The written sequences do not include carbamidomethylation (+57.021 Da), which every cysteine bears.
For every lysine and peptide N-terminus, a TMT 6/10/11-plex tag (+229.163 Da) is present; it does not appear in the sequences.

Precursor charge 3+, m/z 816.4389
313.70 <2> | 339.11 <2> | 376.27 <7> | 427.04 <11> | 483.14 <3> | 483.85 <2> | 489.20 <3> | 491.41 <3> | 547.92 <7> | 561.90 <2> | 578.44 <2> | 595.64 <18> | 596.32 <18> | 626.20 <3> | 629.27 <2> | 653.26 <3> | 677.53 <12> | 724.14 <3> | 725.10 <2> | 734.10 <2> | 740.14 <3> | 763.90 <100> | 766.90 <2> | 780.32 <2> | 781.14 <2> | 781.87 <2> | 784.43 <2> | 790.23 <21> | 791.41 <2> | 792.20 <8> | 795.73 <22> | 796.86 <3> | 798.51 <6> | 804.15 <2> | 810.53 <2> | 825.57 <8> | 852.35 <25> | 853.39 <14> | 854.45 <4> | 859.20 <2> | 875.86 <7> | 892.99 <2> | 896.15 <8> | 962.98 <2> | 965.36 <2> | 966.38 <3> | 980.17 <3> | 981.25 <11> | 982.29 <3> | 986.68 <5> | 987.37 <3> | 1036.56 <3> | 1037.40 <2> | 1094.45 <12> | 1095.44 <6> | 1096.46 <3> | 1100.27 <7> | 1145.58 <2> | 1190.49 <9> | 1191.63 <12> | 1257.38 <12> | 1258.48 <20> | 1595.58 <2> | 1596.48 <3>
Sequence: EYMAEQIYPQLPEHLK (very strong)
PTMs: only the fixed ones
Calculated mass: 2446.2972 Da
Error: -1.0 ppm
Bond coverage: 10 of 15
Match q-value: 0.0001
Protein's organism: Mus musculus
Precursor neutral mass: 2446.295 Da
Assigned peaks: 376.27 y1+ | 489.20 y2+ | 626.20 y3+ | 852.35 y5+ | 965.36 y6+ | 483.14 y6++ | 1190.49 y8+ | 596.32 y8++ | 734.10 y10++ | 653.26 b3+ | 724.14 b4+ | 981.25 b6+ | 1094.45 b7+ | 1257.38 b8+ | 1595.58 b11+ | 980.17 b14++ | 427.04 b5++ or y5++ | 677.53 y9++ or b9++ | 725.10 b4+ isotope | 982.29 b6+ isotope | 1095.44 b7+ isotope

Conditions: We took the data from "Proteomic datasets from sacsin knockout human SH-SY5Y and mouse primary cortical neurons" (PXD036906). The biological source of the sample is Mus musculus. Peptides were produced with trypsin as the protease. The fragments were produced by CID. Fragment tolerance: 0.5 m/z.